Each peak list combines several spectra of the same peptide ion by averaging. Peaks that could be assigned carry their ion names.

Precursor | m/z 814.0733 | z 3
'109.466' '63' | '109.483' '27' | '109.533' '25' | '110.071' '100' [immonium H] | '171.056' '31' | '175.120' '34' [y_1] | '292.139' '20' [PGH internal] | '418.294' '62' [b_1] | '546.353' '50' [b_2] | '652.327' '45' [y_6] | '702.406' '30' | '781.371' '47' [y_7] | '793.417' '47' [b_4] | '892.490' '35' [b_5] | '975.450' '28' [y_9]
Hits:
1) [iTRAQ8plex]-LQSC[Carbamidomethyl]VFLDTPGHEAFGAMR (90%)
PTMs: an iTRAQ 8-plex tag on the N-terminus and carbamidomethylation on C4 | Theoretical neutral mass: 2439.1982 Da | Intensity explained: 73% | Source protein: Translation initiation factor IF-2, chloroplastic (At1g17220, Q9SHI1) | Protein's organism: Arabidopsis thaliana | Order taken from the database: S3-C4, F6-P10, G11-H12, A14-M18

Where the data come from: Sample organism: Arabidopsis thaliana. Dissociation method: HCD.